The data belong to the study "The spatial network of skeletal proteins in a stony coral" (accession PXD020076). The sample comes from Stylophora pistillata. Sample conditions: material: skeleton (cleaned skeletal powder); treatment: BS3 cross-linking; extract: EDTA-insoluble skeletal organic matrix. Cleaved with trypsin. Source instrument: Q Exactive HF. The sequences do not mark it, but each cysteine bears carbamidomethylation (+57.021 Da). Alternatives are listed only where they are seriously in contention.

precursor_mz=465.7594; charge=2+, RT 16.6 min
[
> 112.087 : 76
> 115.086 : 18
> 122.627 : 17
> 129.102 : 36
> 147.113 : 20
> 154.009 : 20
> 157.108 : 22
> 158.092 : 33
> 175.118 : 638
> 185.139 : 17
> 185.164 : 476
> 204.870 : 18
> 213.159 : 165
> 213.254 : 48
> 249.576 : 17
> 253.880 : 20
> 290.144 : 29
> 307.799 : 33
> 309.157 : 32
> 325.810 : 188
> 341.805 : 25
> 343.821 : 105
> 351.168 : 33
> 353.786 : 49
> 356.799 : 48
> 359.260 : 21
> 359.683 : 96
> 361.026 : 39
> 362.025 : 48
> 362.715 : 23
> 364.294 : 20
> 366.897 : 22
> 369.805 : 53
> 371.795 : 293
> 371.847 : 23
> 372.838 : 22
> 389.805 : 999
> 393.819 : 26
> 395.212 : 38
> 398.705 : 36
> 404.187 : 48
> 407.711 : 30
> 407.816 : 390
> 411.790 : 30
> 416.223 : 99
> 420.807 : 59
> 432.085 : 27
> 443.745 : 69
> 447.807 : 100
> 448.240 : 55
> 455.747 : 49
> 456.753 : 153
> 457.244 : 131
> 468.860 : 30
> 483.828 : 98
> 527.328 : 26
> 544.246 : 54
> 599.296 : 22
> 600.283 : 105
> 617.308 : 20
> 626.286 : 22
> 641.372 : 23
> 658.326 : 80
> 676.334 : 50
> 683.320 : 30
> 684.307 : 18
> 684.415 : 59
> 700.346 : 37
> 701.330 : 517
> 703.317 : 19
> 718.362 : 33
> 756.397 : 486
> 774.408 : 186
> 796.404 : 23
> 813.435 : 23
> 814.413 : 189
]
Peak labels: 175.118 (y1 +R); 290.144 (y2 +D); 404.187 (y3 +N); 617.308 (y5 +GR); 309.157 (y5++); 718.362 (y6 +T); 359.683 (y6++); 416.223 (y7++ +L); 213.159 (b2 +VL); 527.328 (b5 +TGR); 641.372 (b6 +N); 756.397 (b7 +D); 157.108 (y1-H2O); 158.092 (y1-NH3); 599.296 (y5-H2O); 600.283 (y5-NH3); 700.346 (y6-H2O); 701.330 (y6-NH3); 351.168 (y6-NH3++); 813.435 (y7-H2O); 814.413 (y7-NH3); 407.711 (y7-NH3++); 185.164 (a2); 456.753 (p-H2O++); 457.244 (p-NH3++); 112.087 (imm(R-NH3))
Sequences that fit:
  VLTGRNDR: high
Modified residues: none | Precursor mass error: -0.0 ppm | Share of listed intensity explained: 48% | Bonds covered: 6 of 7 | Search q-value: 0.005 | Observed mass: 929.504 Da | Residues whose order the peaks leave open: G4-R5